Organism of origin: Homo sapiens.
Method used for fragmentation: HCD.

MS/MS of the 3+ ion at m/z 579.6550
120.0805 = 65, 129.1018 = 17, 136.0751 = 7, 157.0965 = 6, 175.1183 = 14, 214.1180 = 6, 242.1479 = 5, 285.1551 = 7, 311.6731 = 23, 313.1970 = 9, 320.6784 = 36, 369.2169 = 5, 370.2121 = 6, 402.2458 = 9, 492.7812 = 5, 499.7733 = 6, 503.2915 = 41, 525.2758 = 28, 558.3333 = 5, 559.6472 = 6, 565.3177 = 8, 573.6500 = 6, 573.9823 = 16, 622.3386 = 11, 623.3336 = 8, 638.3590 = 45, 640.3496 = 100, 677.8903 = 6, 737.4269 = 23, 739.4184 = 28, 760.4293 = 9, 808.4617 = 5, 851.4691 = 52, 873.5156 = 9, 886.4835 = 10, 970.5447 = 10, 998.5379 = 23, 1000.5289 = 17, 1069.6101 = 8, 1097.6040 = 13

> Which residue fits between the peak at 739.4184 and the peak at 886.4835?
Gap: 147.0651 | Match: phenylalanine (F) | Residue mass: 147.0684

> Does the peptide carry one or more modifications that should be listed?
Yes, the peptide has carbamylation on the N-terminus.

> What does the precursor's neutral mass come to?
By the relation M = (m/z − 1.00728) × 3, M is 1735.943 Da.

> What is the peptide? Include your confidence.
[Carbamyl]-IRPDIVNFVHTNLR
Match confidence: 99%
Alternatives: none found

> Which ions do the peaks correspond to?
m/z 175.1183: y1
m/z 402.2458: y3
m/z 503.2915: y4
m/z 640.3496: y5
m/z 320.6784: y5^2+
m/z 739.4184: y6
m/z 370.2121: y6^2+
m/z 886.4835: y7
m/z 1000.5289: y8
m/z 157.0965: b1
m/z 313.1970: b2
m/z 525.2758: b4
m/z 638.3590: b5
m/z 737.4269: b6
m/z 369.2169: b6^2+
m/z 851.4691: b7
m/z 998.5379: b8
m/z 499.7733: b8^2+
m/z 1097.6040: b9
m/z 622.3386: y5-H2O
m/z 311.6731: y5-H2O^2+
m/z 129.1018: a1
m/z 970.5447: a8
m/z 1069.6101: a9
m/z 573.6500: precursor-H2O^3+
m/z 573.9823: precursor-NH3^3+
m/z 214.1180: int. VN
m/z 120.0805: imm(F)

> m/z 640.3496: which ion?
The signal at m/z 640.3496 corresponds to y5, namely the last 5 residues (HTNLR), charge 1+.

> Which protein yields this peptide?
Large ribosomal subunit protein uL4 (RPL4, P36578), residues 32 to 45.